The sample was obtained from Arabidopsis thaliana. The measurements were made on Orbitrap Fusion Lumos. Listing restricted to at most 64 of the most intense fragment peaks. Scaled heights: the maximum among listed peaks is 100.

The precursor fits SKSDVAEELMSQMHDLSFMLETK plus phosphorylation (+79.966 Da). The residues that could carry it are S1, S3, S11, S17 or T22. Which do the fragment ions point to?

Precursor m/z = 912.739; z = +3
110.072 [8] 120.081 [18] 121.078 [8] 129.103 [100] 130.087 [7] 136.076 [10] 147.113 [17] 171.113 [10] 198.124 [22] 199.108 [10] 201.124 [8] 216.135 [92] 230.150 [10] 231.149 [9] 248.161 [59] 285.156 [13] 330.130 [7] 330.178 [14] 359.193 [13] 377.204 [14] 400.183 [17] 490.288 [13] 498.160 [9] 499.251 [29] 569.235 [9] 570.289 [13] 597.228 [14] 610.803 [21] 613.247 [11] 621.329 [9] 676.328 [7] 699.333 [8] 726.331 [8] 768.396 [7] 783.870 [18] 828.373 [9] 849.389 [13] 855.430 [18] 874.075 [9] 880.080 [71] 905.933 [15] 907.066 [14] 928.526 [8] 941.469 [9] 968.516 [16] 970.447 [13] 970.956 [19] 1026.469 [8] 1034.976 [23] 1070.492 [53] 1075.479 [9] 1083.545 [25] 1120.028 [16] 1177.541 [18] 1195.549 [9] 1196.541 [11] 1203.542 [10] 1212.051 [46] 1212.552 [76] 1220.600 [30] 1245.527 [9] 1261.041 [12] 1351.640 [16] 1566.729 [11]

Site: S3. Peptide: SKS[Phospho]DVAEELMSQMHDLSFMLETK. The assignment to S3 agrees with b2 at 216.135 and y21^2+ at 1261.041, while the assignment to S1 does not. ion(s): y17^2+ at 1034.976, y18^2+ at 1070.492 and y20^2+ at 1177.541 | fits: S3 | does not fit: S11. When tested against y18^2+ at 1070.492, y9 at 1083.545 and y10 at 1220.600, the placement at S3 holds and the placement at S17 does not.

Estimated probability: 99%
Peak assignments:
  129.103 y1-H2O
  216.135 b2
  1212.552 y21-H3PO4^2+ M+1
  880.080 parent-H3PO4^3+
  248.161 y2
  1070.492 y18^2+
  1212.051 y21-H3PO4^2+
  1220.600 y10
  499.251 b5-H3PO4
  1083.545 y9
  1034.976 y17^2+
  198.124 b2-H2O
  610.803 y10^2+
  970.956 y16^2+ M+1
  120.081 F immonium
  1177.541 y20^2+
  783.870 y13^2+
  855.430 y7
  147.113 y1
  400.183 b4-H3PO4
  1120.028 y19^2+
  1351.640 y11
  968.516 y8
  905.933 y15^2+
  597.228 b5
  377.204 y3
  907.066 parent-NH3^3+
  490.288 y4
  570.289 b6-H3PO4
  285.156 b3-H3PO4
  359.193 y3-H2O
  849.389 y14^2+
  970.447 y16^2+
  1261.041 y21^2+
  1566.729 y13
  230.150 y2-H2O
  199.108 b2-NH3
  171.113 int. VA
  498.160 b4
  569.235 a5
  828.373 b8-H3PO4
  621.329 y5
  201.124 int. LS
  1026.469 y17-NH3^2+
  699.333 b7-H3PO4
  110.072 H immonium
  768.396 y6
  676.328 y11^2+
  330.130 int. AEE
  130.087 y1-NH3